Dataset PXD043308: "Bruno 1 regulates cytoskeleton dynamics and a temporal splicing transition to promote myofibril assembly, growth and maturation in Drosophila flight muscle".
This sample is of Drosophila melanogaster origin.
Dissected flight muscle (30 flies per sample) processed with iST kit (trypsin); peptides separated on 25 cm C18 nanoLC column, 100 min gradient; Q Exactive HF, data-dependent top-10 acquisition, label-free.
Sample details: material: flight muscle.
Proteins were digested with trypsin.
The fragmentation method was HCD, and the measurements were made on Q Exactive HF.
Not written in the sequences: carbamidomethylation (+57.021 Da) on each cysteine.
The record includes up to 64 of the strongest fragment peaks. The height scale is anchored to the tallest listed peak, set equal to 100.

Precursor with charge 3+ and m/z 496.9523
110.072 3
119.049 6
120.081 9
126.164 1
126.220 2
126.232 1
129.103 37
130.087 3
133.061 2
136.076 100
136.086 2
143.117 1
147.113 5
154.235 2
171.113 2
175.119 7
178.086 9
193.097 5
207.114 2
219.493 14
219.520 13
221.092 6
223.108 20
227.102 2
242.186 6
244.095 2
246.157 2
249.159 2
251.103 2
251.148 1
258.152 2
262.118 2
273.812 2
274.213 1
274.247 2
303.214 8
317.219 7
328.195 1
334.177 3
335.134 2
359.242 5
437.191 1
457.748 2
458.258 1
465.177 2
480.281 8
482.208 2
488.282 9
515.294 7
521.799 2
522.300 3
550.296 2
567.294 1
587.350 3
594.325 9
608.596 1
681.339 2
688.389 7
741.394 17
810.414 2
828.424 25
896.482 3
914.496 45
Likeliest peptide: LGYLKPETVEIAR (prob. 0.99)
Modified residues: none; Explained intensity: 44%; From protein: MIP26555p1 (Dmel\CG5958, Q9VM12); Position in protein: 15-27; Stretches of unproven order: L1-G2, P6-T8
Explained peaks:
175.12,y1
246.16,y2
359.24,y3
488.28,y4
587.35,y5
914.50,y8
457.75,y8++
521.80,y9++
171.11,b2
334.18,b3
896.48,y8-H2O
328.20,b6-NH3++
143.12,a2
193.10,internal-GY-CO
221.09,internal-GY
227.10,internal-PE
242.19,internal-LK
136.08,immonium Y
Probable co-eluting peptide: YSFNYGIK, charge 2, m/z 496.25; its peaks: y1 147.11, b2 251.10, y3 317.22, y4 480.28, y5 594.33, y6 741.39, y7 828.42